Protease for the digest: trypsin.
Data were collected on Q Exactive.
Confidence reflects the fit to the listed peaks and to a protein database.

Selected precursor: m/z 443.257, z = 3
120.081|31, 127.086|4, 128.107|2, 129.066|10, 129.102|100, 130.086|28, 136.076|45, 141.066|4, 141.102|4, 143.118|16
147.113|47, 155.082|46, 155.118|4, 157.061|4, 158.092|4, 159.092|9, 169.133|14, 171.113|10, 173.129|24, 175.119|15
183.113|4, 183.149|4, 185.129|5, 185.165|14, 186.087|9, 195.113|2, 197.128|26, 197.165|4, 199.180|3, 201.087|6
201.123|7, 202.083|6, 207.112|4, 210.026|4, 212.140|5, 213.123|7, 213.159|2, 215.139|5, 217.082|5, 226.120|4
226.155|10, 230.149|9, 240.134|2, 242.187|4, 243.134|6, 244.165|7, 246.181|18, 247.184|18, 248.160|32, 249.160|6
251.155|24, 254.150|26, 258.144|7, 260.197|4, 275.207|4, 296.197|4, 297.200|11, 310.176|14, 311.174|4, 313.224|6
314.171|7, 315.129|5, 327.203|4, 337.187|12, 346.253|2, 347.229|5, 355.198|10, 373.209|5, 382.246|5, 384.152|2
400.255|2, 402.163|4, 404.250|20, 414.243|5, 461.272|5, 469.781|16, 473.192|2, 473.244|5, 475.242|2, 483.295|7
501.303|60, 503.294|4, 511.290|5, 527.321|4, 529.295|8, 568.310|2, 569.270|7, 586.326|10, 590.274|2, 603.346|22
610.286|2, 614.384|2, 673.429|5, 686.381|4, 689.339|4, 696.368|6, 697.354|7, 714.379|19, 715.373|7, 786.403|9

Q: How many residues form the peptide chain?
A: It contains 13 residues.

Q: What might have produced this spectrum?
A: KLASEGQIPGVTK
Certainty: firm
Alternatives: none

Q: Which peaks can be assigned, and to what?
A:
129.102,y1-H2O
130.086,y1-NH3
147.113,y1
230.149,y2-H2O
240.134,int(GVT-H2O)
242.187,b2
248.160,y2
251.155,y5^2
254.150,int(PGV)
258.144,int(GVT)
296.197,b3-NH3
313.224,b3
315.129,int(EGQ)
347.229,y3
355.198,int(PGVT)
382.246,b4-H2O
400.255,b4
402.163,int(SEGQ)
404.250,y4
483.295,y5-H2O
501.303,y5
511.290,b5-H2O
529.295,b5
568.310,b6-H2O
586.326,b6
614.384,y6
686.381,a7
696.368,b7-H2O
697.354,b7-NH3
714.379,b7

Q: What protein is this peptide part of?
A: Small ribosomal subunit protein uS14 (rpsZ, Q73PL9), residues 46 to 58.

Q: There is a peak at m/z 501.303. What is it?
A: m/z 501.303: y5, the last 5 residues (PGVTK), charge 1+.